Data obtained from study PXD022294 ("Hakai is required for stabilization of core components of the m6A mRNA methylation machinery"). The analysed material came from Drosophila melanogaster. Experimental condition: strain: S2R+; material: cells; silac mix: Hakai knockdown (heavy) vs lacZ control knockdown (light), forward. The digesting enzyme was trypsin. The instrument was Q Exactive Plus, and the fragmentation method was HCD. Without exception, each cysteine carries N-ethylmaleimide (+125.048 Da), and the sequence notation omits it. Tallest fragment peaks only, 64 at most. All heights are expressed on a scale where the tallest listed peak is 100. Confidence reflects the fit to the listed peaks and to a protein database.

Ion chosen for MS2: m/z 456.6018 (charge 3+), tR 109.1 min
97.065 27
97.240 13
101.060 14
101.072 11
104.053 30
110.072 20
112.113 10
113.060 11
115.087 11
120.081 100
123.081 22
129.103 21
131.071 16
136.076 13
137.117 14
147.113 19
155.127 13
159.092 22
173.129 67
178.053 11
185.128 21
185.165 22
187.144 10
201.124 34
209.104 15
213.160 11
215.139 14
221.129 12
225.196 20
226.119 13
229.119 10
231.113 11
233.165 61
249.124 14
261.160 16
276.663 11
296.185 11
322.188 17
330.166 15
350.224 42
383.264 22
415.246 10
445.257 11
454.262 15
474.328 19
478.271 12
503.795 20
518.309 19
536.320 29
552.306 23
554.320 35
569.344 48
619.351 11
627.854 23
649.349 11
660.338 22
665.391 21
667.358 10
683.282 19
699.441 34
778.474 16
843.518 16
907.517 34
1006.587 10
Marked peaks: 155.127 (y1) | 415.246 (y3) | 552.306 (y4) | 665.391 (y5) | 778.474 (y6) | 907.517 (y7) | 454.262 (y7++) | 1006.587 (y8) | 503.795 (y8++) | 554.320 (y9++) | 627.854 (y10++) | 261.160 (b2) | 137.117 (y1-H2O) | 843.518 (y7-CH4SO) | 445.257 (y7-H2O++) | 233.165 (a2) | 330.166 (int. TVE) | 104.053 (imm M) | 110.072 (imm H) | 120.081 (imm F)
Interpretation: IFTVEILHM[Oxidation]IK[Label:13C(6)15N(2)]
Posterior probability: 0.99
Elemental formula: C58[13C]6H106N12[15N]2O16S
Calculated monoisotopic mass: 1366.7774 Da
Cleavages seen: 9 of 10
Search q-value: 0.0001
Organism: Drosophila melanogaster